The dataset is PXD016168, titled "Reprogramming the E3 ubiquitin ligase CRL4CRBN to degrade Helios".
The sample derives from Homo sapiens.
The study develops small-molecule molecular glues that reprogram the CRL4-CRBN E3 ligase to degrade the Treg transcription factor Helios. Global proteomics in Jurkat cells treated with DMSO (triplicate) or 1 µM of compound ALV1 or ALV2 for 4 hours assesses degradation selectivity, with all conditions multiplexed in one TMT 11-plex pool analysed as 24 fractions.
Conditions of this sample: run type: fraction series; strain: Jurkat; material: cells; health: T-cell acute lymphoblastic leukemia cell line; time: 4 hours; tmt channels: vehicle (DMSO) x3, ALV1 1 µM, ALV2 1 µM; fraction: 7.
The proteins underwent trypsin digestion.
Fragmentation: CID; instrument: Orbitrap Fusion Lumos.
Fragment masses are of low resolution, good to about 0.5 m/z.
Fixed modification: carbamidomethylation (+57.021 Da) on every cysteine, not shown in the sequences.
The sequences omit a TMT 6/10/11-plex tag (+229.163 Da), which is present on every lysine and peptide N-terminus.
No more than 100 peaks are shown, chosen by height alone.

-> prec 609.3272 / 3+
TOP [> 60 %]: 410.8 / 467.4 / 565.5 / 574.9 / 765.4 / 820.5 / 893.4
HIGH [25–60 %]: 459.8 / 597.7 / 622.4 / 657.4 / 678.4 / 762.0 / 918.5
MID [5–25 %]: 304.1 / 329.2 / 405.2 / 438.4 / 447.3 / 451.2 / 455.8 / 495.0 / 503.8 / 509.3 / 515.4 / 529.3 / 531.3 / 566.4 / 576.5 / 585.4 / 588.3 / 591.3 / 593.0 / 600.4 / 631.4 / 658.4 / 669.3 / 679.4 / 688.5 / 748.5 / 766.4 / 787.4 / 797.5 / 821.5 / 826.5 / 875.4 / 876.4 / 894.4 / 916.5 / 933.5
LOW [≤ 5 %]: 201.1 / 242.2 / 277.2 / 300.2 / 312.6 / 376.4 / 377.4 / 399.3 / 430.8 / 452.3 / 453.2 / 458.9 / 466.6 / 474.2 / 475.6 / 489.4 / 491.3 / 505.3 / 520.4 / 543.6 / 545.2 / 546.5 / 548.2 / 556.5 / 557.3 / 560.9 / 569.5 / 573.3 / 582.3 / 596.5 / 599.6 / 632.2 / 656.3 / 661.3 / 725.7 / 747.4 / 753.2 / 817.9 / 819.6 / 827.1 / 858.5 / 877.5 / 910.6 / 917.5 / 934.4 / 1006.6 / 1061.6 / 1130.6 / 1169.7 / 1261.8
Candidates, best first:
  EGLQYLQSLNFER, 0.99
Modified residues: only the fixed ones
Molecular formula: C79[13C]4H129N20[15N]O25
Intensity explained: 63%
Cleavages seen: 10 of 12
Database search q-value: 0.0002
Protein match: RNA polymerase I-specific transcription initiation factor RRN3 (RRN3, Q9NYV6)
Order not shown by the fragments: E1-L3
Ion assignments: {"304.1": "y2", "451.2": "y3", "678.4": "y5", "765.4": "y6", "893.4": "y7", "447.3": "y7++", "1006.6": "y8", "503.8": "y8++", "1169.7": "y9", "585.4": "y9++", "529.3": "b3", "657.4": "b4", "820.5": "b5", "410.8": "b5++", "933.5": "b6", "467.4": "b6++", "1061.6": "b7", "531.3": "b7++", "574.9": "b8++", "1261.8": "b9", "631.4": "b9++", "688.5": "b10++", "762.0": "b11++", "826.5": "b12++", "548.2": "y4-NH3", "661.3": "y5-NH3", "875.4": "y7-H2O", "438.4": "y7-H2O++", "576.5": "y9-H2O++", "916.5": "b6-NH3", "1130.6": "b8-H2O", "622.4": "b9-H2O++", "452.3": "y3 M+1", "658.4": "b4 M+1", "766.4": "y6 M+1", "821.5": "b5 M+1", "894.4": "y7 M+1", "917.5": "b6-NH3 M+1", "934.4": "b6 M+1"}